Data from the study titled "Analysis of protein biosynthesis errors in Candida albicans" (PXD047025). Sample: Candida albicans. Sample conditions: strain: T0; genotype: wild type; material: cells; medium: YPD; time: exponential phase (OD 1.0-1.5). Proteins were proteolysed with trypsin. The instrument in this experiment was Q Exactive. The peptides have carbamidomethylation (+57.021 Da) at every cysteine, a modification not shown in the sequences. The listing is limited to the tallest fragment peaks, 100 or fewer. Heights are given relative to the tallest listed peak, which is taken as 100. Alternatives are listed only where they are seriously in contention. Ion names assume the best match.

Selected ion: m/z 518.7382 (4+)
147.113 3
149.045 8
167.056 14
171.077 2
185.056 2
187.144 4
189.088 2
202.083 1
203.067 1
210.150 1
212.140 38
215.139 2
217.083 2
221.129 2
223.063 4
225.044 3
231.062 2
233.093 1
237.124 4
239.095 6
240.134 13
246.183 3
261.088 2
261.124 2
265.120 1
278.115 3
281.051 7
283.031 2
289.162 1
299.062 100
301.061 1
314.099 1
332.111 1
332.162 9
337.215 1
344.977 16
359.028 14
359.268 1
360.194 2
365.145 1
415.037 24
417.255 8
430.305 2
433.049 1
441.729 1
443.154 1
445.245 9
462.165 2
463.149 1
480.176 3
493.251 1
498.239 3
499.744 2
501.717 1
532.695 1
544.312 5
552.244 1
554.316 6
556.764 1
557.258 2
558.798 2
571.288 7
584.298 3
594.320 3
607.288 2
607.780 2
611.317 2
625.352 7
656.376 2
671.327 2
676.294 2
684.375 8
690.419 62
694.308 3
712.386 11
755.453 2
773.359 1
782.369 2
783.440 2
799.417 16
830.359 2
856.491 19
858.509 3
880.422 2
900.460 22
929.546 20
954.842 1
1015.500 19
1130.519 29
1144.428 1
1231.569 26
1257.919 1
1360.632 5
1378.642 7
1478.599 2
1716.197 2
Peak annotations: {"147.113": "y1", "417.255": "y3", "554.316": "y4", "625.352": "y5", "712.386": "y6", "799.417": "y7", "900.460": "y8", "1015.500": "y9", "1130.519": "y10", "1231.569": "y11", "1378.642": "y12", "215.139": "b2", "694.308": "b6", "441.729": "y8-H2O²⁺", "556.764": "y10-H2O²⁺", "607.288": "y11-H2O²⁺", "607.780": "y11-NH3²⁺", "1360.632": "y12-H2O", "360.194": "b3-H2O", "676.294": "b6-H2O", "187.144": "a2", "314.099": "internal TDD-H2O", "332.111": "internal TDD", "365.145": "internal YNS", "480.176": "internal YNSD"}
Peptide matches:
* LTYNSDFTDDTSSAHNRK [very high]
Formula: C86H130N26O34; Calculated mass: 2070.9243 Da; Precursor error: -0.3 ppm; Explained intensity: 28%; From protein: Small ribosomal subunit protein mS35 (CAALFM_C103280WA, Q5AI30); Position in protein: 162-179; Organism: Candida albicans